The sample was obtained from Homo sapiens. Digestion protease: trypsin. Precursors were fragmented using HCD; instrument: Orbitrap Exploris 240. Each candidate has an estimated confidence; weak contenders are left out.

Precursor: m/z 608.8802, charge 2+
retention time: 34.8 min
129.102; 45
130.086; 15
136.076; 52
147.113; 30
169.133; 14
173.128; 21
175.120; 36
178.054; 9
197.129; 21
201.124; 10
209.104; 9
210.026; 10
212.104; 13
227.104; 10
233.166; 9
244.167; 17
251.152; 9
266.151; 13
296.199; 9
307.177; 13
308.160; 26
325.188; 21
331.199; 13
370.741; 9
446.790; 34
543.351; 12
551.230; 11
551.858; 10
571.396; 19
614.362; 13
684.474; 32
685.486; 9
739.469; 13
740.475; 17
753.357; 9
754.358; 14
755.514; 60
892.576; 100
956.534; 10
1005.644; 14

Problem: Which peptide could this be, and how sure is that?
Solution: NPIHAIGLLIR (prob. 0.99)

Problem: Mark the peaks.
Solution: y8 892.576, y7 755.514, y1 175.120, y8++ 446.790, y6 684.474, b3-NH3 308.160, b3 325.188, y5 571.396, b3-H2O 307.177, b2 212.104, y10-NH3++ 543.351, y10++ 551.858, HA internal 209.104, IH internal 251.152

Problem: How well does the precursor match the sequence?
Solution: The mass error is +0.6 ppm, as the calculated m/z is 608.8799.

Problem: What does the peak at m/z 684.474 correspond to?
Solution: The ion at m/z 684.474 is y6, corresponding to the last 6 residues (IGLLIR), charge 1+.